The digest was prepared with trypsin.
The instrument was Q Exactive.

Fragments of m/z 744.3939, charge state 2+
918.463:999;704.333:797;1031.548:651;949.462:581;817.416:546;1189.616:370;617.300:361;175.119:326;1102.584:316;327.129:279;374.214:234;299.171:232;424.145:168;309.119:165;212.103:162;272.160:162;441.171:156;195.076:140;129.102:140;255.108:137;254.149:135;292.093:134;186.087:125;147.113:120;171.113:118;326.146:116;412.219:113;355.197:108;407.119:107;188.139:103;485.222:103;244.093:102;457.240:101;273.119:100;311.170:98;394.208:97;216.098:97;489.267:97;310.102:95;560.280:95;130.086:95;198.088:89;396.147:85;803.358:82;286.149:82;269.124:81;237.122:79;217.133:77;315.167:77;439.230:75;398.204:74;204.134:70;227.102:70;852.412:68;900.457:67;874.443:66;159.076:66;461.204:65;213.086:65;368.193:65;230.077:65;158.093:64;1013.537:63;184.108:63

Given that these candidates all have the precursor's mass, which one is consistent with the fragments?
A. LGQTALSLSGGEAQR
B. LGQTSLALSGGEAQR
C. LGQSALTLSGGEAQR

It's C: LGQSALTLSGGEAQR. b and y ions with a match: 9 for A, 9 for B and 13 for C.

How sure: almost certain
Fragment annotation: 918.463 (y9) | 704.333 (y7) | 1031.548 (y10) | 817.416 (y8) | 1189.616 (y12) | 617.300 (y6) | 175.119 (y1) | 1102.584 (y11) | 374.214 (y3) | 299.171 (b3) | 272.160 (int. SAL) | 255.108 (int. GQS-18) | 254.149 (int. SAL-18) | 186.087 (int. GQ) | 171.113 (b2) | 244.093 (int. GGE) | 457.240 (b5) | 273.119 (int. GQS) | 216.098 (int. QS) | 560.280 (y5) | 198.088 (int. QS-18) | 286.149 (y2-17) | 315.167 (int. LSGG) | 439.230 (b5-18) | 900.457 (y9-18) | 159.076 (int. SA) | 368.193 (b4-18) | 158.093 (y1-17) | 1013.537 (y10-18)
Likely interfering peptide: NPDNVPFSENEVK (2+), giving 147.113 (y1) | 212.103 (b2) | 327.129 (b3) | 441.171 (b4) | 489.267 (y4) | 852.412 (y7) | 949.462 (y8)